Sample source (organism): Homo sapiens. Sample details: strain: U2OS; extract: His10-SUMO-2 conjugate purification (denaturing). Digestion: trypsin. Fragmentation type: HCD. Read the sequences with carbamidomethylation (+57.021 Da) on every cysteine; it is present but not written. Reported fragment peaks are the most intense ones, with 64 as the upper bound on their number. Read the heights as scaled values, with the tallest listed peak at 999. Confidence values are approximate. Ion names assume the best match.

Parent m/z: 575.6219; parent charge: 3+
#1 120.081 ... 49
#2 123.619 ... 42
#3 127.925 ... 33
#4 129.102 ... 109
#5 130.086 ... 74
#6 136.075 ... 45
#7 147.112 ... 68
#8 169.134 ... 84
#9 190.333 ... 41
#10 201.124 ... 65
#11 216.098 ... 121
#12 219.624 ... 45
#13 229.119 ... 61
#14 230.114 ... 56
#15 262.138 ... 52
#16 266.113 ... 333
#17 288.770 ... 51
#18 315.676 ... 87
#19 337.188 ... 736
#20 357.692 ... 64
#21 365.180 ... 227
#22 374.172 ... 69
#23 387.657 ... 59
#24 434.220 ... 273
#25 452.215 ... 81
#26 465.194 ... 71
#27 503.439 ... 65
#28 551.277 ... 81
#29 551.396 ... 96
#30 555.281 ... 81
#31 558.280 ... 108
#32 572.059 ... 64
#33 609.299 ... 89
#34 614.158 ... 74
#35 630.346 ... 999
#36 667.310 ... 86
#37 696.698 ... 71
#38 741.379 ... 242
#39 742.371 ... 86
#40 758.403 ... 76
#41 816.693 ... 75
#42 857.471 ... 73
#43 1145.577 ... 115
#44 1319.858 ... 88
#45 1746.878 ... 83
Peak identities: y1 = 147.112 | y2 = 262.138 | y4 = 434.220 | y6 = 630.346 | y6²⁺ = 315.676 | y7 = 758.403 | y11 = 1145.577 | b3 = 266.113 | b4 = 365.180 | b5 = 452.215 | b7 = 667.310 | y1-H2O = 129.102 | y1-NH3 = 130.086 | y7-NH3 = 741.379 | a4 = 337.188 | internal VT = 201.124 | internal SQ = 216.098 | internal TQ = 230.114
Peptide candidates: {"[Gln->pyro-Glu]-QGPVSQSATQQPVTADK": "high"}
Elemental formula: C72H117N21O28 | Mass error: +3.6 ppm | Share of listed intensity explained: 67% | Backbone bonds with an ion: 10 of 16 | Protein match: WW domain-containing adapter protein with coiled-coil (WAC, Q9BTA9) | Species: Homo sapiens | Order not shown by the fragments: Q1-P3, A8-Q10, P12-V13, T14-A15